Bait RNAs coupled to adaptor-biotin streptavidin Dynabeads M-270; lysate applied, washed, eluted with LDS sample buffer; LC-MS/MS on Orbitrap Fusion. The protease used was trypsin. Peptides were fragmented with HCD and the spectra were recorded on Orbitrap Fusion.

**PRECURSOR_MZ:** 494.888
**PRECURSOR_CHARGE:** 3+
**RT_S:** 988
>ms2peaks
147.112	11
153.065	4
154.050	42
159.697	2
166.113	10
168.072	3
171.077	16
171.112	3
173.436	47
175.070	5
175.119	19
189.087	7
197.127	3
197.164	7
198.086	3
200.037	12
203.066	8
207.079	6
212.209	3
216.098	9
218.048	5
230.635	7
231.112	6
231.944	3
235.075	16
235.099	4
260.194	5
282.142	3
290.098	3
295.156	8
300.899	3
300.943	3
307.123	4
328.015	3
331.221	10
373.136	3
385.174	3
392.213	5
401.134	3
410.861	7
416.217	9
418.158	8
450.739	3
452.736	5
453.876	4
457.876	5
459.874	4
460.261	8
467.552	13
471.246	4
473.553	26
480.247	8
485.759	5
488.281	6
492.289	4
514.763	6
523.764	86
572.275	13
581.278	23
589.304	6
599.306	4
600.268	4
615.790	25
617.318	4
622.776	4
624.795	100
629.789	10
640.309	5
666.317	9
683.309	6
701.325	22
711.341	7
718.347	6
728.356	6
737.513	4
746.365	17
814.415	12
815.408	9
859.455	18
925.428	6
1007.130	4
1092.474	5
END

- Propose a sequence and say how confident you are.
  * SM[+15.9949]SDSQIEEERR: 99%

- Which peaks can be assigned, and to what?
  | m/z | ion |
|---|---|
| 175.119 | y1+ |
| 331.221 | y2+ |
| 166.113 | y2++ |
| 460.261 | y3+ |
| 230.635 | y3++ |
| 589.304 | y4+ |
| 295.156 | y4++ |
| 718.347 | y5+ |
| 416.217 | y6++ |
| 480.247 | y7++ |
| 523.764 | y8++ |
| 581.278 | y9++ |
| 624.795 | y10++ |
| 235.075 | b2+ |
| 572.275 | y4-NH3+ |
| 701.325 | y5-NH3+ |
| 814.415 | y6-NH3+ |
| 471.246 | y7-H2O++ |
| 514.763 | y8-H2O++ |
| 615.790 | y10-H2O++ |
| 171.077 | b2-CH4SO+ |
| 373.136 | b4-CH4SO+ |
| 207.079 | a2+ |
| 473.553 | precursor-CH4SO+++ |
| 175.070 | internal SD-CO |
| 198.086 | internal SQ-H2O |
| 203.066 | internal SD |
| 216.098 | internal SQ |
| 290.098 | internal SDS |
| 418.158 | internal SDSQ |

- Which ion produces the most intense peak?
  Ion: y10++. m/z: 624.795. Corresponds to the last 10 residues (SDSQIEEERR), charge 2+.